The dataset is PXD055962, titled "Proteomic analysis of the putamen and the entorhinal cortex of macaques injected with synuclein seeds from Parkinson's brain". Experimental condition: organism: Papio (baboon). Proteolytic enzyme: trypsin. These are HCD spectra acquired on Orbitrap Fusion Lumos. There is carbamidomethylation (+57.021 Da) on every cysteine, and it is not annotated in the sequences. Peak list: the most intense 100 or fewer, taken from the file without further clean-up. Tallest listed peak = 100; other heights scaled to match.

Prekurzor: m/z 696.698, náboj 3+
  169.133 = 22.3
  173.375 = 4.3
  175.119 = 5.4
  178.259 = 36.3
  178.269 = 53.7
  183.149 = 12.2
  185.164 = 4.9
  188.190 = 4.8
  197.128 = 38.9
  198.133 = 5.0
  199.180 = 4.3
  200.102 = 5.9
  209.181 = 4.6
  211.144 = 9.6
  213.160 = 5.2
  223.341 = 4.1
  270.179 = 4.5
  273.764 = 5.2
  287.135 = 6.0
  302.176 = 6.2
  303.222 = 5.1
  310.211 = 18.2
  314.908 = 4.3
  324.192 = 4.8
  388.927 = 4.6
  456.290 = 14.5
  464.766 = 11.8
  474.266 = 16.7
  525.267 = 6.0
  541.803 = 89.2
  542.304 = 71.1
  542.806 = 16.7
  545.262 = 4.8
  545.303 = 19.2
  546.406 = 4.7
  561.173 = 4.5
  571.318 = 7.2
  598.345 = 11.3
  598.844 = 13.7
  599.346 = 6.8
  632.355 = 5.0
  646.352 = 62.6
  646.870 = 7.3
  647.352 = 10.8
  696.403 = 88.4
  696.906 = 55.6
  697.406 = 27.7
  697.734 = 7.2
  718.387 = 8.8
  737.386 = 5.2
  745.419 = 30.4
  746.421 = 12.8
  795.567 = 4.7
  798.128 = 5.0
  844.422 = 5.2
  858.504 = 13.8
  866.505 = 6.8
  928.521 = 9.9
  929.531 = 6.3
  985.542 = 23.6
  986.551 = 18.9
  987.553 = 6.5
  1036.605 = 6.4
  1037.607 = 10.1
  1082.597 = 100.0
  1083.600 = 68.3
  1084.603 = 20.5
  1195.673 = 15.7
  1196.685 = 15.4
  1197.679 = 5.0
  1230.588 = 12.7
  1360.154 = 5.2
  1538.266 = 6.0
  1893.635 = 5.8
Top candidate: GAASSALELTEAELVTAEAVR - 0.90
Formula: C88H150N24O34
Theoretical neutral mass: 2087.0746 Da
Intensity explained: 15%
Backbone bonds with an ion: 8 of 20
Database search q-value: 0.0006
Protein match: formyltetrahydrofolate dehydrogenase (ALDH1L1, A0A8I5MZM1)
Precursor neutral mass: 2087.072 Da
Order not shown by the fragments: G1-A3, S5-E13, E18-V20
Marked peaks:
* 175.119 = y1
* 200.102 = b3
* 287.135 = b4
* 474.266 = y4
* 545.303 = y5
* 646.352 = y6
* 647.352 = y6 isotope
* 745.419 = y7
* 746.421 = y7 isotope
* 858.504 = y8
* 1230.588 = b13
Probable co-eluting peptide: VPLPGPLFDALPR [z=2] - b2 197.128, b3 310.211, y4 456.290, y5 571.318, y6 718.387, y8 928.521, y9 985.542, y10 1082.597